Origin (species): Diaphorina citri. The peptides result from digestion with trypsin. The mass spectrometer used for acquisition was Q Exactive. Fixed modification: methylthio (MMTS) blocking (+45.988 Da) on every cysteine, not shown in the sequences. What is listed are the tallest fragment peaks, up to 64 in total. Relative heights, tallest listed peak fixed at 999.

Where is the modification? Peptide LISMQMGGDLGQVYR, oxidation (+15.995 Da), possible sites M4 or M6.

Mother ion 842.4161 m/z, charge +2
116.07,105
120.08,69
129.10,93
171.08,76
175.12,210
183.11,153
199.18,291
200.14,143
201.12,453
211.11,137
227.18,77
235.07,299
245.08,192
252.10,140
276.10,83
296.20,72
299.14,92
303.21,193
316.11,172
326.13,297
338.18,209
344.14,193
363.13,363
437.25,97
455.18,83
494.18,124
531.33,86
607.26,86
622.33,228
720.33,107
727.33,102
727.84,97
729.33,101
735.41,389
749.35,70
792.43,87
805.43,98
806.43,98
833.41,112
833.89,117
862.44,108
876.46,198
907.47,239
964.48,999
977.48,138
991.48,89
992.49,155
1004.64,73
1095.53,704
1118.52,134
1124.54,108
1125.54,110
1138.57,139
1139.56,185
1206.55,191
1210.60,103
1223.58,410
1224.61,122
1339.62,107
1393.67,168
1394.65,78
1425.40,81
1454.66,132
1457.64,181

It is M4, and not M6, that fits y10 at 1095.53 and y11 at 1223.58. LISM(+15.99)QMGGDLGQVYR, with M4 as the site.

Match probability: 99%
Fragment annotation:
  175.12 y1
  183.11 int IS-H2O
  199.18 a2
  201.12 int IS
  227.18 b2
  235.07 int SM(+15.99)
  276.10 int M(+15.99)Q
  296.20 b3-H2O
  338.18 y2
  363.13 int SM(+15.99)Q
  437.25 y3
  494.18 int SM(+15.99)QM
  622.33 y5
  729.33 y13++
  735.41 y6
  833.41 precursor-H2O++
  907.47 y8
  964.48 y9
  1095.53 y10
  1206.55 y11-NH3
  1223.58 y11
  1457.64 y13